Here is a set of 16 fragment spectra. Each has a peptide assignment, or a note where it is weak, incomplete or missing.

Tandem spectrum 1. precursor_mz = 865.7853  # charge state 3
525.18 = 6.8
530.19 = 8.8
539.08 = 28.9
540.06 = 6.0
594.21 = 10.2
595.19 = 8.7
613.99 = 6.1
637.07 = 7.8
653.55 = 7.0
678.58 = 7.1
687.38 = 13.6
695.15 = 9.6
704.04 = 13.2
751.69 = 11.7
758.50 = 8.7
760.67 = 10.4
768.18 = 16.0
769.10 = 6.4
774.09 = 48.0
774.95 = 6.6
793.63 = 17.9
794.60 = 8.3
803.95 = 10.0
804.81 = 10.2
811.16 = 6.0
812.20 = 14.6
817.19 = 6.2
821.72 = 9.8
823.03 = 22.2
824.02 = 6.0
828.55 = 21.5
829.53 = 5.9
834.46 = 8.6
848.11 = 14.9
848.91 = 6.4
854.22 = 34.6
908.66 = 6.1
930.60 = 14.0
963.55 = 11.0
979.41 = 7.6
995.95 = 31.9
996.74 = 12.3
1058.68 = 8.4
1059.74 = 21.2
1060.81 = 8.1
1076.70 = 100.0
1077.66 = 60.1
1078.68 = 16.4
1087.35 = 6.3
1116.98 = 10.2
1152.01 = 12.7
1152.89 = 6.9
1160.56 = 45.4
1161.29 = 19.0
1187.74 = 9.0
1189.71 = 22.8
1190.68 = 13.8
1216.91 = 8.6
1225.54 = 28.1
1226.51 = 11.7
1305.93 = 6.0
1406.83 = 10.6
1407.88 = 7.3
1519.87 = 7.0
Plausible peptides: no confident match

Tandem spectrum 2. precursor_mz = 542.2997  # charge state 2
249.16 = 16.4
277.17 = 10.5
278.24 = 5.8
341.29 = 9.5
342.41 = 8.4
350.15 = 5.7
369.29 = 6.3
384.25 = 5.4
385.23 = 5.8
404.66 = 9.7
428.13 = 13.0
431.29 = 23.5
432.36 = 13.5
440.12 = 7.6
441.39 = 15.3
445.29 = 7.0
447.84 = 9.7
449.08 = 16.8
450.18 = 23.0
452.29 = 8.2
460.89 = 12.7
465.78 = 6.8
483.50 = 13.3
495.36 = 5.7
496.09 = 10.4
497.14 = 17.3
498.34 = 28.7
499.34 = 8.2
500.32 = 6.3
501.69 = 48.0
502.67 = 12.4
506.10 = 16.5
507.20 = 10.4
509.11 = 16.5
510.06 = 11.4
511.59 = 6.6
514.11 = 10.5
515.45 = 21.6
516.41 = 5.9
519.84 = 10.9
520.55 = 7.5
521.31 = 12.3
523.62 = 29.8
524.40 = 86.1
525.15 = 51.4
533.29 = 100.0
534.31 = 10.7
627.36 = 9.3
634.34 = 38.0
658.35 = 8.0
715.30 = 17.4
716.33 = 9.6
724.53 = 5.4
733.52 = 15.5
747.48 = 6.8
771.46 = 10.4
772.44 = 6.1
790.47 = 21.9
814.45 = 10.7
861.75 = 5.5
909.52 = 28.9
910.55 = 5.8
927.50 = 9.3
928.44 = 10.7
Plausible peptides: not identified

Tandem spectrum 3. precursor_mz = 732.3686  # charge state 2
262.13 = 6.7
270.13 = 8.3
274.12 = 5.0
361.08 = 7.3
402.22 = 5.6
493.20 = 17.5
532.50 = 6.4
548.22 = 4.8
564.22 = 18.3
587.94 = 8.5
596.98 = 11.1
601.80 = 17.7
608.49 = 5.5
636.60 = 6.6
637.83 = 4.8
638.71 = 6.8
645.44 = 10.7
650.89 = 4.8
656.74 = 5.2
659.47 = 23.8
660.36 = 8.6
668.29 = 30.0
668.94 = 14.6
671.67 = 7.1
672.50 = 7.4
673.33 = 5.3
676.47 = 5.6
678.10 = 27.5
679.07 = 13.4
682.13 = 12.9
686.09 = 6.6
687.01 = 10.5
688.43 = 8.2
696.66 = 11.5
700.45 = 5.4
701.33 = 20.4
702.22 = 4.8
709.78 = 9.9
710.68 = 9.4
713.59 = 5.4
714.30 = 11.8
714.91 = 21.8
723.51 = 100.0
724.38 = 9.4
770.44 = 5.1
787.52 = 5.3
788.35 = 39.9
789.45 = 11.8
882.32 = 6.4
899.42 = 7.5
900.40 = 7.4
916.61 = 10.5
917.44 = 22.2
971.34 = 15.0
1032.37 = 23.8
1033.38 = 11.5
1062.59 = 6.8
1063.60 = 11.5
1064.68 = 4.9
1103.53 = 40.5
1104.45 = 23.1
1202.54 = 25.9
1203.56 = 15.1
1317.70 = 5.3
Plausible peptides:
- C[Propionamide]PEFKEQEVRK, fairly high, 90%
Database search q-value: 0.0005
Peak assignments: y3 at 402.22, y5 at 659.47, y6 at 788.35, y7 at 916.61, y8 at 1063.60, y8++ at 532.50, y9++ at 596.98, y10++ at 645.44, b4 at 548.22, b5 at 676.47, b8 at 1062.59, b10 at 1317.70, y6-H2O at 770.44, y7-NH3 at 899.42, y9-H2O++ at 587.94, b6-H2O at 787.52, precursor-H2O++ at 723.51, y5 isotope at 660.36, y6 isotope at 789.45, y8 isotope at 1064.68

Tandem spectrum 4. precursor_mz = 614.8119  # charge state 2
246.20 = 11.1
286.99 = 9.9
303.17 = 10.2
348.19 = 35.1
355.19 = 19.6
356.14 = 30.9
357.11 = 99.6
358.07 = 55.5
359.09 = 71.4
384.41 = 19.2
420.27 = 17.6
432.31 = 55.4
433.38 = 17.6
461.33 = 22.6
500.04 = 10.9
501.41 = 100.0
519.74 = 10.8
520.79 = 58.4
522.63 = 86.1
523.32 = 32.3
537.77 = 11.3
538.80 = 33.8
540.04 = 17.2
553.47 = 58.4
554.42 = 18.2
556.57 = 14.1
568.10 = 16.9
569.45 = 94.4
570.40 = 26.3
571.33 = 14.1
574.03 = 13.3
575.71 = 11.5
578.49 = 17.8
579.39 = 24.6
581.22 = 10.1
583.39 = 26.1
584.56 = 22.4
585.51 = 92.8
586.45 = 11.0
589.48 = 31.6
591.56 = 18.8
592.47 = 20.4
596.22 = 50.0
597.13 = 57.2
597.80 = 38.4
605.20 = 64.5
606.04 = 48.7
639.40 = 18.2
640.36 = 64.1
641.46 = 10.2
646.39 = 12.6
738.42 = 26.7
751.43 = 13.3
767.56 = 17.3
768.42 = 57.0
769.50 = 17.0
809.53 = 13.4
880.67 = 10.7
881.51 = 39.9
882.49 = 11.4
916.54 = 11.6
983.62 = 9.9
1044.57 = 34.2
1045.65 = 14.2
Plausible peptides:
- ALYLQGYN[Deamidated]SAK, fairly high, 95%
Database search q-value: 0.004
Peak assignments: y4 at 420.27, y5 at 583.39, y6 at 640.36, y7 at 768.42, y8 at 881.51, y9 at 1044.57, y10++ at 579.39, b3 at 348.19, b4 at 461.33, b5 at 589.48, b6 at 646.39, b7 at 809.53, y7-NH3 at 751.43, y6 isotope at 641.46, y7 isotope at 769.50, y8 isotope at 882.49, y9 isotope at 1045.65

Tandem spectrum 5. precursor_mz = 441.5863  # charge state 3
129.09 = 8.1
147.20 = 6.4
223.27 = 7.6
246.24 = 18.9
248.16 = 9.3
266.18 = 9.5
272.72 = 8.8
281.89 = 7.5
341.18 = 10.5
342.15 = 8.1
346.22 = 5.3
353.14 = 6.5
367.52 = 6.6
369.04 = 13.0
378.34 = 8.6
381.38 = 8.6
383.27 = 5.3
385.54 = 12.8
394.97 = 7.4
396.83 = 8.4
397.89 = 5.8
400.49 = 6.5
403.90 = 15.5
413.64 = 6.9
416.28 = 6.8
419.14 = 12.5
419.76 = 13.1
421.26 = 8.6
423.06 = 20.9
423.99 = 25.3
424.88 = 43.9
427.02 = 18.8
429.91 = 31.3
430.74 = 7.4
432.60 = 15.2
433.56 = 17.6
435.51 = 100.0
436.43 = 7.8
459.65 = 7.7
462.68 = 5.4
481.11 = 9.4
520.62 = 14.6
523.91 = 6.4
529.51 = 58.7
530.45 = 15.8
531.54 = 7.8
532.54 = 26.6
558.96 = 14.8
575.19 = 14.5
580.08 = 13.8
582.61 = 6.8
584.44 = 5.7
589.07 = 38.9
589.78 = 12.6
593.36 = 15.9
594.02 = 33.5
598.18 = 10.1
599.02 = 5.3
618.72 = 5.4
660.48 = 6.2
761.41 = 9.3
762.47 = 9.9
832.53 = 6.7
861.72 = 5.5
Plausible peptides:
- HKPKATEE[Methyl]QLK, medium, 70%
- HKPKATE[Methyl]EQLK, very low, 15%
These differ only in where the modification sits.
Peak assignments (best match): y1 at 147.20, y5 at 660.48, y6 at 761.41, y6++ at 381.38, y7 at 832.53, y8++ at 481.11, y9++ at 529.51, y10++ at 593.36, b2 at 266.18, b4++ at 246.24, b5++ at 281.89, b7++ at 396.83, b9++ at 532.54, b10++ at 589.07, y1-H2O at 129.09, b2-H2O at 248.16, b3-NH3 at 346.22, b5-H2O++ at 272.72, precursor-H2O+++ at 435.51

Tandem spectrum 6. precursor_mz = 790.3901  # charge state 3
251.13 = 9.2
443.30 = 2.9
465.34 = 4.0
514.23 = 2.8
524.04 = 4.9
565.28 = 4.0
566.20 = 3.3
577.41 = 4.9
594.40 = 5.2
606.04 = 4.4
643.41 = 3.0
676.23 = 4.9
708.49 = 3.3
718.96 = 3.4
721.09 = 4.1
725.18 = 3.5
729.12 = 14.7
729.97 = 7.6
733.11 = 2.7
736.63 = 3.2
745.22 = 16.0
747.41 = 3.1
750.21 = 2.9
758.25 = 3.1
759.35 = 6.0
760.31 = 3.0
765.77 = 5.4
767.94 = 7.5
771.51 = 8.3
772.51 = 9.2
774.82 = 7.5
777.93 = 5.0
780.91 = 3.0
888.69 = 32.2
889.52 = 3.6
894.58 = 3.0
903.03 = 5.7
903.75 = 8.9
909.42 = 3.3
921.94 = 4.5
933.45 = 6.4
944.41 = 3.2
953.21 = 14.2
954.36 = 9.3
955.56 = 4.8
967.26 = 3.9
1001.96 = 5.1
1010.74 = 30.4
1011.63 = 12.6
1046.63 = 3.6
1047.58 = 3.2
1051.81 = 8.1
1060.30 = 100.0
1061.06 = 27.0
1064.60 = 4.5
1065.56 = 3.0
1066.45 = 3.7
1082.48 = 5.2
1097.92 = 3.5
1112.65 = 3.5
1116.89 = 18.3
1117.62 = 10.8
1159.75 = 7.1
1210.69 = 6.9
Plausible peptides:
- HLVDEPQNLIKQNC[Carbamidomethyl]DQFE[Methyl]K, medium, 70%
- HLVDEPQNLIKQNC[Carbamidomethyl]D[Methyl]QFEK, very low, 5%
These differ only in where the modification sits.
Peak assignments (best match): y4 at 565.28, y7 at 954.36, y8 at 1082.48, y9 at 1210.69, y9++ at 606.04, y11++ at 718.96, y14++ at 888.69, y15++ at 953.21, y16++ at 1010.74, y17++ at 1060.30, y18++ at 1116.89, b2 at 251.13, b4 at 465.34, b5 at 594.40, b8 at 933.45, b9 at 1046.63, b10 at 1159.75, b12++ at 708.49, b15++ at 903.03, y7 isotope at 955.56

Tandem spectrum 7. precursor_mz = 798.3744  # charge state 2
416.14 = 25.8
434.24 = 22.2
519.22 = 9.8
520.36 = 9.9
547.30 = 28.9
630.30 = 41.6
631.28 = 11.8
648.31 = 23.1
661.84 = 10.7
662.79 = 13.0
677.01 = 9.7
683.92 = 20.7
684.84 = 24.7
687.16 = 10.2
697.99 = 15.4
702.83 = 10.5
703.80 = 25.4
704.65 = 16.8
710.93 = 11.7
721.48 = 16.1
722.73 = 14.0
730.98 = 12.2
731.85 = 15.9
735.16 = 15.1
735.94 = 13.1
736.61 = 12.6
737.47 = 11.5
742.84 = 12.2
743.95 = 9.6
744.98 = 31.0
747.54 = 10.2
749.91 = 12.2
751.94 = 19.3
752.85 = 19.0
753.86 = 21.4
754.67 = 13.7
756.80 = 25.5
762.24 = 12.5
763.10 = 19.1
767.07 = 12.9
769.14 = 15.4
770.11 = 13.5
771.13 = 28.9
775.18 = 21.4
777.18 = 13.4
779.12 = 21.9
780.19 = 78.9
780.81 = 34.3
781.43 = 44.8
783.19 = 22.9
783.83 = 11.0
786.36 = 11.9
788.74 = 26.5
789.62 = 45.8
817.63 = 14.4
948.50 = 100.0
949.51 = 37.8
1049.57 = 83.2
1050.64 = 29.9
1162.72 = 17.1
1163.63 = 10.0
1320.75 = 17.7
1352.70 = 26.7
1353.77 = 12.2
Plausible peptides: no confident match

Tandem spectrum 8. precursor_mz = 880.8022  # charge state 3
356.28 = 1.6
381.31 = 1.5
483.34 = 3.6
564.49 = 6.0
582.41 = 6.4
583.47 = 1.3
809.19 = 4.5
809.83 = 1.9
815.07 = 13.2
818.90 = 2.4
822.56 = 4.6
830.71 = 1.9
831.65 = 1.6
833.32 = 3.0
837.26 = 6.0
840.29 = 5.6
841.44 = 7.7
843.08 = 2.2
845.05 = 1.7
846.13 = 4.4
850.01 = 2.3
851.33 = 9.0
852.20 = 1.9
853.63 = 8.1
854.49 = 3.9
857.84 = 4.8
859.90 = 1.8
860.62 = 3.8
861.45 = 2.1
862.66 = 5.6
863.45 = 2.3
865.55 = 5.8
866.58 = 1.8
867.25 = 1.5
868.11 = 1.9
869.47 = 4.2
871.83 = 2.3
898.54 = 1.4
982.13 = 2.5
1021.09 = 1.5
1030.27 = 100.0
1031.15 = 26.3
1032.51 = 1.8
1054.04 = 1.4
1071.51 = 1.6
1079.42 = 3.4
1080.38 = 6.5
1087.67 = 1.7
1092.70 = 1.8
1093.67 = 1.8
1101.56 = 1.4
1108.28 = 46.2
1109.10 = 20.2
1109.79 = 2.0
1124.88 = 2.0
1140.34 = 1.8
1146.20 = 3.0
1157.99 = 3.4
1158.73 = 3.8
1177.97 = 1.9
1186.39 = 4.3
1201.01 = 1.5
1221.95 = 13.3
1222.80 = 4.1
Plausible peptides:
- VVAGVGVPQITAIYDC[Carbamidomethyl]ATEARKHGK, fairly high, 90%
Peak assignments: y18++ at 1030.27, y20++ at 1108.28, y22++ at 1186.39, y23++ at 1221.95, y23+++ at 815.07, b6 at 483.34, b7 at 582.41, b16++ at 822.56, b7 isotope at 583.47

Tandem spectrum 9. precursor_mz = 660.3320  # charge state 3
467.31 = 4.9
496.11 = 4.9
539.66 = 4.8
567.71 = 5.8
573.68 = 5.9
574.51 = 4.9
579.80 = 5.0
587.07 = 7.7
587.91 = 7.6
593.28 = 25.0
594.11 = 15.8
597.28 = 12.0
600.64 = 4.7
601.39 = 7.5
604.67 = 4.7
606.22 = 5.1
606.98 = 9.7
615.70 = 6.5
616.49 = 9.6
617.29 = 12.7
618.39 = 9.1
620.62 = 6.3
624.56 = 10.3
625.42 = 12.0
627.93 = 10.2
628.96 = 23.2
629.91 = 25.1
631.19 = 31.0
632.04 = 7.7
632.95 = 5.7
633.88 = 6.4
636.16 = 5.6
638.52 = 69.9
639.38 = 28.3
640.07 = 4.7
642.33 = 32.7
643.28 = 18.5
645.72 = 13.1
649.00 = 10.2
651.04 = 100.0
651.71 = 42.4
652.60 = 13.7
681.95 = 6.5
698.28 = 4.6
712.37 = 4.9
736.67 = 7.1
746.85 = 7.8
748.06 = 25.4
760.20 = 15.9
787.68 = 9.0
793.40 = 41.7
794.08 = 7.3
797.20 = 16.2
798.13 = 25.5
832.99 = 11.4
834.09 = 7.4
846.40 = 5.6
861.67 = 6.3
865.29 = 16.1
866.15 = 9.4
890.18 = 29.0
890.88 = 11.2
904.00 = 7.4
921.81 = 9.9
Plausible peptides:
- SLGKVGTRC[Propionamide]C[Carbamidomethyl]TKPESER, very low, 35%
Peak assignments: y5 at 617.29, y7 at 846.40, y12++ at 748.06, y15++ at 890.18, b5-H2O at 467.31, b7-H2O or y16-H2O+++ at 625.42

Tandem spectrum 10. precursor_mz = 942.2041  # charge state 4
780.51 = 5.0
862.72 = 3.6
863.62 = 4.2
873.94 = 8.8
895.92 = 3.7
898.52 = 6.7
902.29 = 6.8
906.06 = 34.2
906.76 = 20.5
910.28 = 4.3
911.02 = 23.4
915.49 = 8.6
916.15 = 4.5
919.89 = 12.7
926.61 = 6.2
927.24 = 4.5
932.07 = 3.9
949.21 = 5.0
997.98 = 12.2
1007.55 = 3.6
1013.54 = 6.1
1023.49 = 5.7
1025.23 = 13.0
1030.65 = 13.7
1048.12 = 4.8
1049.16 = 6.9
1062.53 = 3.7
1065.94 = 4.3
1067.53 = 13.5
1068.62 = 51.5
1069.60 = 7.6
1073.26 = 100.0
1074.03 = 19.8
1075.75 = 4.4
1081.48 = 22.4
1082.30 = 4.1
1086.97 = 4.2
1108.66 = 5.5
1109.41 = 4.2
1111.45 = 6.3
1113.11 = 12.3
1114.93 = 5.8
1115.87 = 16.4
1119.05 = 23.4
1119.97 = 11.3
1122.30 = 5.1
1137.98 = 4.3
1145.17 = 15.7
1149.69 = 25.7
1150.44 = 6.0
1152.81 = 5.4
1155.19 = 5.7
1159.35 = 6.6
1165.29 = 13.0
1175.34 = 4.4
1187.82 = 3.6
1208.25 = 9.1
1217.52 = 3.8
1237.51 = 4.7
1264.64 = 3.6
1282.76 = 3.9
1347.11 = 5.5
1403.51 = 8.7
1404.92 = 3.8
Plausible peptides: not identified

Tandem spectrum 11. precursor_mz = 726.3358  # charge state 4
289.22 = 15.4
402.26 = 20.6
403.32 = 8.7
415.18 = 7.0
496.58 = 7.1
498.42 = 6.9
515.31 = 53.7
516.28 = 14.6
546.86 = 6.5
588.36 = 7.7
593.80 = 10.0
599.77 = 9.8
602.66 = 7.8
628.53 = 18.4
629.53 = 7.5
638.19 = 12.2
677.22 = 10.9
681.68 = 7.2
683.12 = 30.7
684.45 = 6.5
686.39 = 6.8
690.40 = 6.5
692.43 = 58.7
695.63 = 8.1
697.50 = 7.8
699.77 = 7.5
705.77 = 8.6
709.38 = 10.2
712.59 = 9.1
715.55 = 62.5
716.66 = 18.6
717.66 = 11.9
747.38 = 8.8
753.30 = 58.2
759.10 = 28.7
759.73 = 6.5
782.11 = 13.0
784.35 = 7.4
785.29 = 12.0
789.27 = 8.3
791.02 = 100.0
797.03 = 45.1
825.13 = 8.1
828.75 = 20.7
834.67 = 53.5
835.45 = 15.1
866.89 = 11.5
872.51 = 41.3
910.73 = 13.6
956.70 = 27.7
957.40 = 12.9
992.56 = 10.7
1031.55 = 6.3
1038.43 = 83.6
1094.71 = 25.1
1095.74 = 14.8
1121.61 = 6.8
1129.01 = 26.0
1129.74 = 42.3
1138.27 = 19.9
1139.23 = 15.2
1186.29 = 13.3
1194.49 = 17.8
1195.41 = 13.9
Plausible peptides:
- C[Carbamidomethyl]C[Carbamidomethyl]TKPESE[Methyl]RM[Oxidation]PC[Carbamidomethyl]TEDYLSLILNR, very low, 25%
- C[Carbamidomethyl]C[Carbamidomethyl]TKPE[Methyl]SERM[Oxidation]PC[Carbamidomethyl]TEDYLSLILNR, very low, 20%
- C[Carbamidomethyl]C[Carbamidomethyl]TKPESER[Methyl]M[Oxidation]PC[Carbamidomethyl]TEDYLSLILNR, very low, 15%
- C[Carbamidomethyl]C[Carbamidomethyl]TK[Methyl]PESERM[Oxidation]PC[Carbamidomethyl]TEDYLSLILNR, very low, 15%
These differ only in where the modification sits.
Peak assignments (best match): y2 at 289.22, y3 at 402.26, y4 at 515.31, y5 at 628.53, y6 at 715.55, y8++ at 496.58, y19+++ at 785.29, b14+++ at 599.77, b15++ at 956.70, b15+++ at 638.19, b16+++ at 692.43, b17++ at 1094.71, b18++ at 1138.27, b19++ at 1194.49, b19+++ at 797.03, b21+++ at 872.51, y4-NH3 at 498.42, y6-H2O at 697.50, b13++ or b20+++ at 834.67, b18-H2O++ or y18++ at 1129.01, y4 isotope at 516.28, y5 isotope at 629.53, y6 isotope at 716.66

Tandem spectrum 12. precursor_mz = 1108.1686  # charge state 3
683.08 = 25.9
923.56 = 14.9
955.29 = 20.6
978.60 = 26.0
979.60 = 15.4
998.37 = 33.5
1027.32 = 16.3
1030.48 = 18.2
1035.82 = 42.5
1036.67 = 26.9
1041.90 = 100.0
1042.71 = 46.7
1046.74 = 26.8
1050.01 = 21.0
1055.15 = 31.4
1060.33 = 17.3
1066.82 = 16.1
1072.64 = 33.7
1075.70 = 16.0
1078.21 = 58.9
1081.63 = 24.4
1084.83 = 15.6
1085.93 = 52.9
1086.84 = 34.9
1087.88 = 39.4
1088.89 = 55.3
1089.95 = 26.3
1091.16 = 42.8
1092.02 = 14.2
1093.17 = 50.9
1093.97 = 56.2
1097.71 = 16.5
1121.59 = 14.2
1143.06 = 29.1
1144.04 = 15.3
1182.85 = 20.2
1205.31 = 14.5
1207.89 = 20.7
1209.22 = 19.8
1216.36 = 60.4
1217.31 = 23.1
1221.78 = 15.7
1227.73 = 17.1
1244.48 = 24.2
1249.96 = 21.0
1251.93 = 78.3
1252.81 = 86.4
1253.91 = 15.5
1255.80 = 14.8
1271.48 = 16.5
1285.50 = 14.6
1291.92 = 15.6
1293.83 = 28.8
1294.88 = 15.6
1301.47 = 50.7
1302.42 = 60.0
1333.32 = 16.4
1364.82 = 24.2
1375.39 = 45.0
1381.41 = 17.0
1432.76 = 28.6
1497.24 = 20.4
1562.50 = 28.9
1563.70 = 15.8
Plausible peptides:
- TVMENFVAFVDKC[Carbamidomethyl]C[Carbamidomethyl]AADDKE[Methyl]AC[Carbamidomethyl]FAVEGPK, very low, 20%
- TVMENFVAFVDKC[Carbamidomethyl]C[Carbamidomethyl]AADD[Methyl]KEAC[Carbamidomethyl]FAVEGPK, very low, 5%
These differ only in where the modification sits.
Peak assignments (best match): y9 at 978.60, y10 at 1121.59, y18++ at 1035.82, y19++ at 1093.17, y21++ at 1216.36, y22++ at 1251.93, y23++ at 1301.47, y27+++ at 1041.90, y9 isotope at 979.60

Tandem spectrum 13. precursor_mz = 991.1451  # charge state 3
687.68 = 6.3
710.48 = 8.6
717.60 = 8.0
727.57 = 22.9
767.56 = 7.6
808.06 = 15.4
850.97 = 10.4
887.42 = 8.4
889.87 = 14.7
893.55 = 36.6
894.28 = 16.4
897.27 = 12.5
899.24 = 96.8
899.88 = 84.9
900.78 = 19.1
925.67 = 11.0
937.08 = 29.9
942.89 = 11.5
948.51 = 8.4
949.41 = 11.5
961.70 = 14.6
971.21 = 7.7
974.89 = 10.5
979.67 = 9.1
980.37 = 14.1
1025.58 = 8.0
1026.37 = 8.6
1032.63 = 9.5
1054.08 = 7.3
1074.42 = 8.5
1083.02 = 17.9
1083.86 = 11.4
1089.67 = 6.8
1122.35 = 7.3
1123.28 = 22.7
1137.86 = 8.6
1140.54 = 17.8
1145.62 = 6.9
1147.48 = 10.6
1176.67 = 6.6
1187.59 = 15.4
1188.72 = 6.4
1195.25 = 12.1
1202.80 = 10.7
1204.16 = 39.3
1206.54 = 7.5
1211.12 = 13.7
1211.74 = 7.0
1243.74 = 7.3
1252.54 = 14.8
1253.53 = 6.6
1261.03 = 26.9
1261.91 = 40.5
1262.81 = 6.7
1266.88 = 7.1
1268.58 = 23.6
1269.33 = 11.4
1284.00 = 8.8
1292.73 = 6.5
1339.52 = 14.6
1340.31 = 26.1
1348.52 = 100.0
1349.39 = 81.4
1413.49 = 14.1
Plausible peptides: unknown

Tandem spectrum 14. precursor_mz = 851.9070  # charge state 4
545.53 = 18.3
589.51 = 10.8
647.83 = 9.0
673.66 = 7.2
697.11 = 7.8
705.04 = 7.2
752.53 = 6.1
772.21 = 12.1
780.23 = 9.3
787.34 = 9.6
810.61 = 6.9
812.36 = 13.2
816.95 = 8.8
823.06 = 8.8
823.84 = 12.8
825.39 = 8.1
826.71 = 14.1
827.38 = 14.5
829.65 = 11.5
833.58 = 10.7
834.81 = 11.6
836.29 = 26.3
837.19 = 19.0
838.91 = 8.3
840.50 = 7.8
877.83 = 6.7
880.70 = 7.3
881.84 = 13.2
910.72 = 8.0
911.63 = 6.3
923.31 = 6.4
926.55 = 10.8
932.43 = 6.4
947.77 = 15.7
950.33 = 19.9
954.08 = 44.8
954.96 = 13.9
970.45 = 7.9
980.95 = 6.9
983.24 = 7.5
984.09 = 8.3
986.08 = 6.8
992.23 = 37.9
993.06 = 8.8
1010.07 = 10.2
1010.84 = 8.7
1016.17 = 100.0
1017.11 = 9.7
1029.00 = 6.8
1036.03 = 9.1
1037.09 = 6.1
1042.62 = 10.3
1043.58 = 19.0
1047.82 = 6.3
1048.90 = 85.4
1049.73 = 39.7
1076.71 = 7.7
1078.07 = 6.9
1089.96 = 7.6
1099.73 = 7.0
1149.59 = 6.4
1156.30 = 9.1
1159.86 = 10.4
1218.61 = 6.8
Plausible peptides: none found

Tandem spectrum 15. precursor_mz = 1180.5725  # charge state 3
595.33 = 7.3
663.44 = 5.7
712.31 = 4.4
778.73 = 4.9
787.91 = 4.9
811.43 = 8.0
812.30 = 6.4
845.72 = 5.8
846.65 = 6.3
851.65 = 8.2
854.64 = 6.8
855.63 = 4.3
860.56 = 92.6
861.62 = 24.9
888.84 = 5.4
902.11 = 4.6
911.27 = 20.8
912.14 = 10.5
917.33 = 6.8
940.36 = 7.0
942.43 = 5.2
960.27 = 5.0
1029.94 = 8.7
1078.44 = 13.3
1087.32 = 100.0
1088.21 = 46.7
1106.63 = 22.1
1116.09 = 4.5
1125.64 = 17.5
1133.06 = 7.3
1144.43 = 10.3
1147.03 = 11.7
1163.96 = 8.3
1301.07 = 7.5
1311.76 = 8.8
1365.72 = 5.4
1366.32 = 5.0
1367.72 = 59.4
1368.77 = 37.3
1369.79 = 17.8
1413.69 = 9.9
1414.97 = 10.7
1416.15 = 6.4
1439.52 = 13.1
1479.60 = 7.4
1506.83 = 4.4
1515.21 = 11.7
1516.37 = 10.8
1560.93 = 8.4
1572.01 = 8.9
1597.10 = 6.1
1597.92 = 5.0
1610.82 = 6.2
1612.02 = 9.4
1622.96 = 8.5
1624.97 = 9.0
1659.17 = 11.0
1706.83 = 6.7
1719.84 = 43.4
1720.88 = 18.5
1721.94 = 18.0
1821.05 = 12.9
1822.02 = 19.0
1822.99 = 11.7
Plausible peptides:
- SHC[Carbamidomethyl]IAE[Methyl]VEKDAIPENLPPLTADFAEDKD[Methyl]VC[Carbamidomethyl]K, very low, 15%
- SHC[Carbamidomethyl]IAE[Methyl]VEKDAIPENLPPLTADFAEDK[Methyl]DVC[Carbamidomethyl]K, very low, 10%
These differ only in where the modification sits.
Peak assignments (best match): y5 at 663.44, y9 at 1125.64, y11 at 1311.76, y14 at 1622.96, y15 at 1719.84, y15++ at 860.56, y16++ at 917.33, y19++ at 1087.32, y23++ at 1301.07, y25++ at 1414.97, b6 at 712.31, b7 at 811.43, b8 at 940.36, b12 at 1367.72, b15++ at 854.64, b16 at 1821.05, b16++ at 911.27, b26++ at 1439.52, y15-H2O++ at 851.65, b16-H2O++ at 902.11, b12 isotope at 1368.77, y15 isotope at 1720.88

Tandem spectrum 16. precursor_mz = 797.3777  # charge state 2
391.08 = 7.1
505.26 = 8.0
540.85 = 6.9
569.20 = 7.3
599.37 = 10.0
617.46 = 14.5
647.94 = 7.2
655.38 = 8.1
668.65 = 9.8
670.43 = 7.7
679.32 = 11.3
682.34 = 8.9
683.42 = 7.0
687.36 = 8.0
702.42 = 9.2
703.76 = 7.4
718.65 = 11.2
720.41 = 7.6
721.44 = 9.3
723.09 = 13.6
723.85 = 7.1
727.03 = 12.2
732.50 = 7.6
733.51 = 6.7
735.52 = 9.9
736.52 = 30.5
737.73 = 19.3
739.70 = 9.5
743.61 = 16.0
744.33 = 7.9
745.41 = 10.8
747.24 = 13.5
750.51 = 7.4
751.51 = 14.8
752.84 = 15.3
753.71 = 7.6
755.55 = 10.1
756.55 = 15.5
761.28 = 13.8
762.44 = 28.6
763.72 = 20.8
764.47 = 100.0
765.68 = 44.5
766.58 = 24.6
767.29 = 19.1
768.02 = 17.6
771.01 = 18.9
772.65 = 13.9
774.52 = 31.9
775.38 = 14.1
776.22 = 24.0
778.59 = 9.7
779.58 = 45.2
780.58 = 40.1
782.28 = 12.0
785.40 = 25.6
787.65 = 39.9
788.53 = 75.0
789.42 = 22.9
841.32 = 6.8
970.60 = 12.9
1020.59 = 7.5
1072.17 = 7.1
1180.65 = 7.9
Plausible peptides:
- VGTRC[Carbamidomethyl]C[Carbamidomethyl]TK[Methyl]PESER, very low, 25%
- VGTR[Methyl]C[Carbamidomethyl]C[Carbamidomethyl]TKPESER, very low, 5%
These differ only in where the modification sits.
Peak assignments (best match): y3 at 391.08, y5 at 617.46, y8 at 1020.59, y9 at 1180.65, y5-H2O at 599.37, precursor-H2O++ at 788.53

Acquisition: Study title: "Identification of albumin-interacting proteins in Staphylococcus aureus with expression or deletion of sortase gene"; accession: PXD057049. Material from Staphylococcus aureus was analysed. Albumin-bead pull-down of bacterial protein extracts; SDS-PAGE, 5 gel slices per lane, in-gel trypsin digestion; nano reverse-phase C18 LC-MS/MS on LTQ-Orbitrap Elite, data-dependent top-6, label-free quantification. Sample conditions: genotype: srtA deletion; treatment: albumin bait; extract: albumin pull-down. enzyme=trypsin. Instrument and fragmentation method: LTQ Orbitrap Elite, CID. Low-resolution MS/MS; allow 0.5 m/z on fragment masses.